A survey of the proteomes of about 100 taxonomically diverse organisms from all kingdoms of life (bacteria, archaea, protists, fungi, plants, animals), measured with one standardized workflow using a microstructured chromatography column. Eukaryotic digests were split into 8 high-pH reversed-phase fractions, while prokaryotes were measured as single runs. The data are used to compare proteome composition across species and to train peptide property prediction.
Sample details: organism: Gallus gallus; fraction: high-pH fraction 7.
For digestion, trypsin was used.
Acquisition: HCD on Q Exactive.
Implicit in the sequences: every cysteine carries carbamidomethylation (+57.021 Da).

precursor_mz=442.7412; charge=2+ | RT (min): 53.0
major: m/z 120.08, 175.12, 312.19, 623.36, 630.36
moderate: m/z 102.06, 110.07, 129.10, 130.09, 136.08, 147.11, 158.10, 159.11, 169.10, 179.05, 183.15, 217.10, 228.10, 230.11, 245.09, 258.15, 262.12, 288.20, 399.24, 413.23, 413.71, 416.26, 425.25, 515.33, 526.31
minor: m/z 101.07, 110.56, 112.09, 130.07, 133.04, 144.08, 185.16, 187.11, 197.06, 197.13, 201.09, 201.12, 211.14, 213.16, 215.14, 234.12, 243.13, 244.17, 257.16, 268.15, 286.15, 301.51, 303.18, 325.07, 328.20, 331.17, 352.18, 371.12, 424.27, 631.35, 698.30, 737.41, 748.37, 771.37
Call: FNPLTHR 0.95
Modifications: none
Molecular formula: C40H61N13O10
Calculated mass: 883.4664 Da
Error: +1.6 ppm
Matched intensity: 47%
Cleavages seen: 5 of 6
Specificity: one end was not made by the enzyme
What each peak is: 623.36 -> y5, 120.08 -> imm. F, 175.12 -> y1, 312.19 -> y5++, 110.07 -> imm. H, 413.23 -> y3, 245.09 -> b2-NH3, 262.12 -> b2, 183.15 -> int. PL-CO, 526.31 -> y4, 303.18 -> y5-H2O++, 211.14 -> int. PL, 234.12 -> a2, 215.14 -> int. LT, 331.17 -> a3, 112.09 -> imm. R-NH3, 197.13 -> int. LT-H2O, 737.41 -> y6